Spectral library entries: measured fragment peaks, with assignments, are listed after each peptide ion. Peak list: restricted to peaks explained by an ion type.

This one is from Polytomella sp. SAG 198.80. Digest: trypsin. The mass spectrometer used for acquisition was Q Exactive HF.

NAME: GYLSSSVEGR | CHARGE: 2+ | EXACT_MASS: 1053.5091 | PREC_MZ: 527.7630
  102.055 <15> = imm(E)
  136.076 <124> = imm(Y)
  173.128 <26> = internal LS-CO
  175.119 <162> = y1
  193.097 <90> = a2
  201.124 <48> = internal LS
  221.092 <47> = b2
  232.140 <29> = y2
  286.141 <27> = internal VEG
  460.248 <31> = y4
  547.283 <57> = y5
  616.306 <56> = y6-H2O
  634.319 <240> = y6
  721.347 <999> = y7
  834.431 <547> = y8
END
ID confidence: 99%

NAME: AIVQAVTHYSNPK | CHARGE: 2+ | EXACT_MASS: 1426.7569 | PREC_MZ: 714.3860
  157.134 <110> = a2
  185.128 <132> = b2
  228.134 <89> = internal VQ
  244.166 <96> = y2
  299.170 <93> = internal VQA
  445.239 <121> = y4
  483.291 <66> = b5
  502.207 <52> = internal HYSN
  564.279 <223> = y10-NH3²⁺
  590.291 <44> = y5-H2O
  608.305 <253> = y5
  622.326 <174> = y11²⁺
  745.361 <358> = y6
  829.383 <68> = y7-NH3
  846.408 <899> = y7
  945.476 <551> = y8
  998.497 <147> = y9-H2O
  1016.515 <999> = y9
  1127.546 <426> = y10-NH3
  1144.574 <402> = y10
  1243.638 <344> = y11
END
ID confidence: 99%